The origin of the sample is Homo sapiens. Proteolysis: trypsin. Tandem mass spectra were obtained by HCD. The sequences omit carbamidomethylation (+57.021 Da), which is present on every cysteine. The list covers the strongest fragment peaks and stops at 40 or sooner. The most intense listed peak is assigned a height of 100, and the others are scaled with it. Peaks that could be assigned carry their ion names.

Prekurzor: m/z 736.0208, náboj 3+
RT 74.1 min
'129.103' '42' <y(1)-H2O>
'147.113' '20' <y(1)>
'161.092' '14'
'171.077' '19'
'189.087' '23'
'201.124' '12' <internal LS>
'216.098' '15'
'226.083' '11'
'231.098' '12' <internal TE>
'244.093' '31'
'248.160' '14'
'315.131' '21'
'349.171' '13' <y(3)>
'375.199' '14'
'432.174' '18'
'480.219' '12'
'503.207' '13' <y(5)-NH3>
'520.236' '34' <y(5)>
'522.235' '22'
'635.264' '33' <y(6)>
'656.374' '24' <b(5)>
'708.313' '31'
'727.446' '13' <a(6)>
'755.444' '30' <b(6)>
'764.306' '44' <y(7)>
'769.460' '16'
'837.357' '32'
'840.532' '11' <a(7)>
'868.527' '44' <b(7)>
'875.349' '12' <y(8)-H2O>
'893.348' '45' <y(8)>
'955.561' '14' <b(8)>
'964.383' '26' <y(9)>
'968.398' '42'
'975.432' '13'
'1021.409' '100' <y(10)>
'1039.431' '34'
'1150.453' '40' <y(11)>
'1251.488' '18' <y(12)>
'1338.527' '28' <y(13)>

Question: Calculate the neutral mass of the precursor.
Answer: The value is 2205.041 Da, the product of (m/z − 1.00728) and 3.

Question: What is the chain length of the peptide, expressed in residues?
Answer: 20 residues in total.

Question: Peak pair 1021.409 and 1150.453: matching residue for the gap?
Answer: Difference 129.044, in line with glutamate (E) (residue mass 129.043).

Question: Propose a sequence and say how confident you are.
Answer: RKLEEVLSTEGAEEN[Deamidated]GNSDK 98%
Another precursor seems to contribute: STNEAMEWM[Oxidation]NNK, 2+, precursor 735.80. Ions: 189.087 (b(2)), 375.199 (y(3)), 432.174 (b(4)), 522.235 (y(4)), 708.313 (y(5)), 837.357 (y(6)), 968.398 (y(7)), 1039.431 (y(8))